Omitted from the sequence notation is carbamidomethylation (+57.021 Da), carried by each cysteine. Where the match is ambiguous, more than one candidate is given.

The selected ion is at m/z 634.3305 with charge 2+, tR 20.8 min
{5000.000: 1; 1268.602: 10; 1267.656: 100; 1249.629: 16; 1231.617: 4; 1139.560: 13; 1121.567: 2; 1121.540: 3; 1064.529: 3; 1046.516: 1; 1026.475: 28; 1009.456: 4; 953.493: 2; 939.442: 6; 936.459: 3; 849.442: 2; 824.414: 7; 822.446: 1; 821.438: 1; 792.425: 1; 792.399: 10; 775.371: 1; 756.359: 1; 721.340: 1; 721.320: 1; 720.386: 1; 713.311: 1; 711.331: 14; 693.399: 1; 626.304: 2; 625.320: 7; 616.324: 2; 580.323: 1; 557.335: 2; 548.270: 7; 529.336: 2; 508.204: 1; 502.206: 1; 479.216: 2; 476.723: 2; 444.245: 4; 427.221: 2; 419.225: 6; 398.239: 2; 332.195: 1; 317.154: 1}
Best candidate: KLSDIYESQGK, confident, 99%
Modified residues: none
Calculated monoisotopic mass: 1266.6456 Da
Mass error: +0.7 ppm
Intensity explained: 78%
Precursor neutral mass: 1266.646 Da
Assignments:
y3 332.195
y4 419.225
y5 548.270
y6 711.331
y7 824.414
y8 939.442
y9 1026.475
y10 1139.560
b4 444.245
b5 557.335
b6 720.386
b7 849.442
b8 936.459
b9 1064.529
b10 1121.540
y9-NH3 1009.456
b4-NH3 427.221
b9-H2O 1046.516
a5 529.336
a7 821.438
p-H2O^2 625.320
p 1267.656
internal-SDIY 479.216
internal-YESQ 508.204
a7 isotope 822.446

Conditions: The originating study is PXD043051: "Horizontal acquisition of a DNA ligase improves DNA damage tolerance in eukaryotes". Sample from Adineta vaga. Sample details: material: whole animal soluble protein extract. Proteolysis was carried out with trypsin. Mass spectrometer: timsTOF Pro.